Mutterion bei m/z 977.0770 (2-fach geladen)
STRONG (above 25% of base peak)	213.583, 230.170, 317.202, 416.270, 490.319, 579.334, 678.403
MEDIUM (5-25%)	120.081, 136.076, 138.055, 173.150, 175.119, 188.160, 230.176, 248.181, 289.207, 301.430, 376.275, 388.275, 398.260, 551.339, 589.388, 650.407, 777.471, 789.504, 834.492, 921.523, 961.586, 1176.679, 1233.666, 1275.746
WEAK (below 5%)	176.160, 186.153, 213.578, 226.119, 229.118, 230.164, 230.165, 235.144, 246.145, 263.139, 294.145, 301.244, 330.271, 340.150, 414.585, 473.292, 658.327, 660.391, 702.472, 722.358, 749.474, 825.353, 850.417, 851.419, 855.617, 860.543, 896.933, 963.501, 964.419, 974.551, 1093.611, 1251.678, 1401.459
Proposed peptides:
  (tmt)-SVYVVGSATASLVNK(tmt), 99%
PTMs: a TMT 6/10/11-plex tag on the N-terminus and a TMT 6/10/11-plex tag on K15
Chemical formula: C82[13C]8H151N19[15N]2O26
Theoretical neutral mass: 1952.1348 Da
Precursor error: +2.4 ppm
Matched intensity: 77%
Bond coverage: 14 of 14
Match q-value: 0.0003
Residues the ladder does not order: none
Identified fragments: 136.076 (imm. Y), 230.170 (whole tag), 235.144 (VY-CO internal), 263.139 (VY internal), 289.207 (a1), 317.202 (b1), 376.275 (y1), 388.275 (a2), 398.260 (b2-H2O), 416.270 (b2), 473.292 (y2-NH3), 490.319 (y2), 551.339 (a3), 579.334 (b3), 589.388 (y3), 650.407 (a4), 660.391 (b4-H2O), 678.403 (b4), 702.472 (y4), 749.474 (a5), 777.471 (b5), 789.504 (y5), 834.492 (b6), 860.543 (y6), 921.523 (b7), 961.586 (y7), 974.551 (b8-H2O), 1093.611 (b9), 1176.679 (y10), 1233.666 (b11-H2O), 1251.678 (b11), 1275.746 (y11)

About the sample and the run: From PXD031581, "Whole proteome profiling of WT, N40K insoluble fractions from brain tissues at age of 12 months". Taxonomy: Mus musculus. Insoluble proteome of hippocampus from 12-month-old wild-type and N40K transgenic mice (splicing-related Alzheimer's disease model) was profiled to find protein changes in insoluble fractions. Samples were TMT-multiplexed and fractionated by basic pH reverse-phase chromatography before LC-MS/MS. The proteins underwent trypsin digestion. The peptide ions were fragmented by HCD; the mass spectrometer was Q Exactive HF.